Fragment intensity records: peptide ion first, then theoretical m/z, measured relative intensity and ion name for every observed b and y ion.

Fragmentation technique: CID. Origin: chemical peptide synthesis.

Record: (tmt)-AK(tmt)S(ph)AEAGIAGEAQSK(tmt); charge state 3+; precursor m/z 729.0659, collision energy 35
296.187,"10" y3++ / 301.207,"60" b1 / 329.736,"100" b2++ / 331.705,"10" y4++ / 376.276,"420" y1 / 396.227,"30" y5++ / 413.235,"40" b3++ / 424.737,"30" y6++
448.754,"30" b4++ / 460.256,"60" y7++ / 463.308,"589" y2 / 513.275,"380" b5++ / 516.798,"50" y8++ / 545.309,"40" y9++ / 548.794,"350" b6++ / 577.305,"290" b7++
591.366,"579" y3 / 633.847,"919" b8++ / 645.349,"90" y11++ / 658.465,"200" b2 / 662.403,"739" y4 / 669.365,"999" b9++ / 680.867,"320" y12++ / 697.876,"779" b10++
762.397,"669" b11++ / 764.366,"30" y13++ / 791.446,"240" y5 / 797.916,"350" b12++ / 848.468,"989" y6 / 861.945,"480" b13++ / 896.501,"170" b4 / 905.461,"110" b14++
919.505,"779" y7 / 942.995,"60" y14++ / 1025.543,"50" b5 / 1032.589,"80" y8 / 1089.610,"230" y9 / 1096.580,"30" b6 / 1153.602,"20" b7 / 1160.647,"180" y10
1266.686,"30" b8 / 1289.690,"50" y11 / 1337.723,"20" b9 / 1360.727,"90" y12

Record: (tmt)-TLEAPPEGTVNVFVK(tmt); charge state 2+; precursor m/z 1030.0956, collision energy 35
331.218,"70" b1 / 376.276,"110" y1 / 444.302,"140" b2 / 475.344,"70" y2 / 546.834,"20" y8++ / 573.345,"699" b3 / 622.413,"170" y3 / 644.382,"709" b4
659.882,"10" y10++ / 708.408,"320" y11++ / 721.481,"70" y4 / 741.434,"60" b5 / 835.524,"110" y5 / 864.990,"10" y14++ / 934.592,"50" y6 / 967.530,"110" b7
1035.640,"10" y7 / 1092.661,"180" y8 / 1125.599,"30" b9 / 1221.704,"40" y9 / 1224.667,"30" b10 / 1318.757,"140" y10 / 1338.710,"40" b11 / 1415.810,"999" y11
1437.779,"80" b12 / 1486.847,"230" y12 / 1584.847,"40" b13 / 1615.889,"40" y13 / 1683.916,"80" b14 / 1728.973,"30" y14

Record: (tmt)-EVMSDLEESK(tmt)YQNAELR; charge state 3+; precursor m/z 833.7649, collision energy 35
288.203,"140" y2 / 359.213,"80" b1 / 417.246,"20" y3 / 458.281,"60" b2 / 488.283,"40" y4 / 589.322,"60" b3 / 602.326,"30" y5 / 625.856,"30" y8++
669.372,"210" y9++ / 676.354,"40" b4 / 730.384,"80" y6 / 733.894,"150" y10++ / 791.381,"430" b5 / 798.415,"999" y11++ / 803.924,"190" b10++ / 854.957,"330" y12++
885.455,"90" b11++ / 893.448,"70" y7 / 904.465,"80" b6 / 912.470,"30" y13++ / 949.484,"150" b12++ / 955.987,"80" y14++ / 1006.506,"170" b13++ / 1021.507,"120" y15++
1033.507,"170" b7 / 1042.025,"100" b14++ / 1071.041,"170" y16++ / 1106.546,"659" b15++ / 1162.550,"260" b8 / 1249.582,"10" b9 / 1250.705,"20" y8 / 1337.737,"20" y9

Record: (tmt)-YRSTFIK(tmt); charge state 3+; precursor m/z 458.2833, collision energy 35
188.642,"28" y1++ / 245.184,"28" y2++ / 275.171,"253" b2++ / 318.687,"98" b3++ / 369.211,"84" b4++ / 376.276,"999" y1 / 393.234,"56" b1 / 412.758,"14" y5++
442.745,"436" b5++ / 489.360,"647" y2 / 490.808,"211" y6++ / 499.287,"183" b6++ / 549.335,"14" b2 / 636.367,"211" b3 / 737.414,"98" b4 / 824.508,"70" y5
884.483,"28" b5 / 997.567,"28" b6

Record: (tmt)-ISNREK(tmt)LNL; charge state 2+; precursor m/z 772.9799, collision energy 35
343.254,"40" b1 / 430.286,"20" b2 / 544.329,"30" b3 / 558.340,"10" y7++ / 593.869,"130" b6++ / 601.856,"30" y8++ / 650.411,"180" b7++ / 700.430,"60" b4
707.433,"999" b8++ / 716.487,"749" y4 / 829.473,"80" b5 / 845.529,"60" y5 / 1001.630,"20" y6 / 1115.673,"20" y7 / 1186.731,"20" b6 / 1202.705,"90" y8

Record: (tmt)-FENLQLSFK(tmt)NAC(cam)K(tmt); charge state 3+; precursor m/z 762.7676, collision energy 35
376.276,"538" y1 / 377.239,"384" b1 / 506.281,"423" b2 / 536.306,"423" y2 / 539.826,"423" y5++ / 607.344,"269" y3 / 613.360,"346" y6++ / 620.324,"461" b3
656.876,"653" y7++ / 713.418,"999" y8++ / 721.386,"768" y4 / 733.408,"500" b4 / 777.447,"307" y9++ / 783.458,"615" b9++ / 833.989,"269" y10++ / 840.480,"461" b10++
861.467,"500" b5 / 875.998,"615" b11++ / 891.011,"807" y11++ / 955.532,"922" y12++ / 974.551,"307" b6 / 1061.583,"154" b7 / 1078.644,"269" y5 / 1208.651,"38" b8
1225.713,"115" y6 / 1312.745,"115" y7 / 1425.829,"38" y8

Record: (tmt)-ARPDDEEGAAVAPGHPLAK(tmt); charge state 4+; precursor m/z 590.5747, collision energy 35
229.158,"20" b2++ / 265.508,"10" y5+++ / 277.684,"10" b3++ / 301.207,"30" b1 / 316.866,"20" y7+++ / 329.228,"200" y4++ / 335.198,"100" b4++ / 340.545,"10" y8+++
376.276,"210" y1 / 392.711,"120" b5++ / 397.758,"30" y5++ / 420.926,"10" y11+++ / 426.269,"30" y6++ / 439.933,"20" y12+++ / 447.313,"240" y2 / 457.308,"110" b2
474.795,"210" y7++ / 482.947,"30" y13+++ / 510.314,"50" y8++ / 521.754,"70" b7++ / 525.961,"140" y14+++ / 550.265,"70" b8++ / 554.361,"250" b3 / 560.397,"200" y3
564.304,"110" y15+++ / 568.283,"999" b15+++ / 585.783,"20" b9++ / 600.634,"30" b16+++ / 602.646,"20" y16+++ / 621.302,"180" b10++ / 630.885,"30" y11++ / 634.997,"20" y17+++
638.329,"170" b17+++ / 657.450,"759" y4 / 659.396,"90" y12++ / 662.008,"50" b18+++ / 669.388,"30" b4 / 670.836,"290" b11++ / 687.031,"20" y18+++ / 706.354,"699" b12++
723.917,"30" y13++ / 754.881,"40" b13++ / 783.391,"280" b14++ / 784.415,"60" b5 / 788.438,"80" y14++ / 794.509,"20" y5 / 845.952,"40" y15++ / 851.530,"210" y6
913.458,"10" b6 / 948.583,"30" y7 / 951.992,"30" y17++ / 1019.620,"10" y8 / 1340.664,"20" b11 / 1411.702,"20" b12

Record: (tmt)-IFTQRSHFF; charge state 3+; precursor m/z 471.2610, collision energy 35
166.086,"30" y1 / 313.155,"130" y2 / 343.254,"20" b1 / 438.269,"30" b5++ / 450.214,"20" y3 / 461.730,"20" y7++ / 481.785,"20" b6++ / 490.323,"20" b2
535.264,"30" y8++ / 537.246,"70" y4 / 550.314,"999" b7++ / 623.848,"150" b8++

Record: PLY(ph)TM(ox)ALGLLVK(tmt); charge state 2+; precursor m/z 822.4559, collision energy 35
376.276,"599" y1 / 454.174,"270" b3 / 475.344,"400" y2 / 545.349,"20" y8++ / 555.221,"100" b4 / 588.428,"529" y3 / 701.512,"170" y4 / 702.257,"110" b5
717.387,"60" y10++ / 758.534,"999" y5 / 773.294,"390" b6 / 773.930,"290" y11++ / 871.618,"300" y6 / 886.378,"290" b7 / 942.655,"210" y7 / 943.399,"160" b8
1056.484,"180" b9 / 1089.690,"90" y8 / 1169.568,"200" b10 / 1190.738,"110" y9 / 1268.636,"290" b11 / 1433.768,"40" y10

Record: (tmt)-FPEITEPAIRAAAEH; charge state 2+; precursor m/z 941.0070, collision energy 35
377.239,"460" b1 / 474.291,"20" b2 / 498.231,"20" y5 / 603.334,"260" b3 / 639.844,"20" y12++ / 654.332,"40" y6 / 692.395,"100" b10++ / 716.418,"150" b4
727.914,"10" b11++ / 752.891,"150" y14++ / 763.432,"80" b12++ / 767.416,"30" y7 / 798.951,"579" b13++ / 817.466,"120" b5 / 863.472,"999" b14++ / 946.508,"180" b6
1064.548,"80" y10 / 1114.598,"50" b8 / 1165.596,"230" y11 / 1227.682,"50" b9 / 1278.680,"200" y12 / 1383.783,"20" b10 / 1407.723,"20" y13 / 1504.775,"959" y14
1525.858,"10" b12 / 1596.895,"20" b13 / 1725.937,"90" b14

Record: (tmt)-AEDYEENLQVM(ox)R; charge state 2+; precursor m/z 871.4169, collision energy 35
301.207,"50" b1 / 421.223,"20" y3 / 430.250,"150" b2 / 545.277,"999" b3 / 549.281,"20" y4 / 662.365,"30" y5 / 708.340,"70" b4 / 776.408,"130" y6
837.383,"180" b5 / 905.451,"100" y7 / 966.425,"170" b6 / 1034.494,"40" y8 / 1080.468,"80" b7 / 1193.552,"80" b8 / 1197.557,"460" y9 / 1312.584,"70" y10
1321.611,"110" b9 / 1420.679,"70" b10 / 1441.626,"20" y11 / 1567.715,"40" b11

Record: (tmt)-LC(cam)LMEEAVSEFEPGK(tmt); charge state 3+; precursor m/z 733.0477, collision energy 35
265.679,"40" y3++ / 330.200,"10" y4++ / 343.254,"20" b1 / 376.276,"90" y1 / 433.297,"30" y2 / 503.285,"40" b2 / 530.350,"999" y3 / 561.306,"10" y8++
596.824,"40" y9++ / 616.369,"10" b3 / 659.393,"190" y4 / 661.346,"20" y10++ / 747.409,"30" b4 / 806.461,"130" y5 / 876.452,"20" b5 / 935.504,"30" y6
1005.495,"30" b6 / 1022.536,"30" y7 / 1076.532,"40" b7 / 1121.604,"20" y8 / 1175.600,"240" b8 / 1262.632,"50" b9 / 1391.675,"50" b10 / 1667.786,"10" b12

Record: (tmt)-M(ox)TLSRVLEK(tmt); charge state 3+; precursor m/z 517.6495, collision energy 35
309.705,"46" y3++ / 359.239,"80" y4++ / 376.276,"987" y1 / 377.206,"333" b1 / 417.739,"999" b5++ / 437.290,"115" y5++ / 467.273,"138" b6++ / 478.253,"69" b2
480.806,"149" y6++ / 505.318,"769" y2 / 523.815,"34" b7++ / 537.348,"953" y7++ / 587.871,"804" y8++ / 591.337,"574" b3 / 618.402,"655" y3 / 678.369,"138" b4
717.471,"723" y4 / 834.471,"11" b5 / 1175.666,"34" b8